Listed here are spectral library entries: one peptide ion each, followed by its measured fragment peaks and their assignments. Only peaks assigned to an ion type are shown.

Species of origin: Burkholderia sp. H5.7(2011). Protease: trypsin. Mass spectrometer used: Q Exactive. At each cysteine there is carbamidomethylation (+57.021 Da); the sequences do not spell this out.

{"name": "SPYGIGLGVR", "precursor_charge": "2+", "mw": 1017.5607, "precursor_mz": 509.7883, "msms": {"72.081": [39, "imm V"], "86.097": [100, "imm L/I"], "136.076": [61, "imm Y"], "143.118": [27, "internal GI-CO"], "157.097": [50, "a2"], "171.113": [7, "internal GI"], "175.119": [22, "y1"], "185.092": [36, "b2"], "228.133": [2, "internal GIG"], "233.128": [16, "internal PY-CO"], "261.123": [8, "internal PY"], "274.187": [3, "y2"], "314.181": [3, "y3-NH3"], "318.144": [5, "internal PYG"], "327.202": [7, "internal GLGV"], "330.143": [7, "b3-H2O"], "331.208": [9, "y3"], "348.154": [6, "b3"], "405.176": [13, "b4"], "444.292": [5, "y4"], "466.273": [17, "y9^2+"], "501.314": [54, "y5"], "614.400": [18, "y6"], "671.420": [95, "y7"], "834.482": [65, "y8"]}}
Match probability: 0.99

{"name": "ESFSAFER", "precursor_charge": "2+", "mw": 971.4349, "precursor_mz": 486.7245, "msms": {"84.045": [6, "imm E-H2O"], "102.055": [6, "a1"], "112.087": [3, "imm R-NH3"], "120.081": [100, "imm F"], "158.093": [3, "y1-NH3"], "159.076": [5, "internal SA"], "175.119": [34, "y1"], "189.086": [4, "a2"], "199.072": [12, "b2-H2O"], "207.112": [14, "internal SF-CO"], "217.098": [4, "internal SF-H2O"], "235.106": [5, "internal SF"], "304.160": [10, "y2"], "433.171": [3, "b4-H2O"], "451.230": [44, "y3"], "522.266": [45, "y4"], "591.293": [4, "y5-H2O"], "609.297": [73, "y5"], "756.358": [23, "y6"], "843.394": [3, "y7"]}}
Match probability: 0.99

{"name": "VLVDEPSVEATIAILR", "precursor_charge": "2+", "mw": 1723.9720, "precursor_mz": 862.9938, "msms": {"175.119": [15, "y1"], "185.164": [63, "a2"], "213.159": [100, "b2"], "288.203": [10, "y2"], "312.225": [9, "b3"], "328.187": [12, "internal LVD"], "344.143": [38, "internal VDE"], "413.199": [4, "internal EPSV"], "427.254": [6, "b4"], "457.227": [23, "internal LVDE"], "472.322": [6, "y4"], "528.308": [4, "y10-NH3^2+"], "686.455": [5, "y6"], "757.483": [15, "y7"], "886.526": [13, "y8"], "1072.629": [4, "y10"], "1169.692": [41, "y11"]}}
Match probability: 0.99

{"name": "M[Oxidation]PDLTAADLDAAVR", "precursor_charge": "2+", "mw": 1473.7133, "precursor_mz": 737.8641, "msms": {"175.118": [88, "y1"], "181.097": [72, "b2-CH4SO"], "245.095": [66, "b2"], "296.124": [27, "b3-CH4SO"], "342.109": [18, "b3-H2O"], "360.122": [32, "b3"], "416.260": [75, "y4"], "473.202": [26, "b4"], "644.367": [68, "y6"], "729.357": [60, "precursor-NH3^2+"], "759.392": [71, "y7"], "830.432": [92, "y8"], "901.467": [100, "y9"], "1002.509": [99, "y10"]}}
Match probability: 0.99

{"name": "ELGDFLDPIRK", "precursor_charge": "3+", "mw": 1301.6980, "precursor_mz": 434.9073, "msms": {"102.055": [4, "a1"], "120.081": [67, "imm F"], "129.102": [7, "y1-H2O"], "215.139": [20, "a2"], "225.123": [27, "b2-H2O"], "229.119": [5, "internal LD"], "235.108": [7, "internal DF-CO"], "257.178": [18, "y4^2+"], "263.104": [4, "internal DF"], "314.691": [6, "y5^2+"], "320.125": [17, "internal GDF"], "371.234": [5, "y6^2+"], "376.187": [5, "internal DFL"], "397.170": [3, "b4-H2O"], "444.768": [23, "y7^2+"], "513.350": [100, "y4"], "530.792": [20, "y9^2+"], "628.378": [42, "y5"], "741.460": [20, "y6"]}}
Match probability: 0.99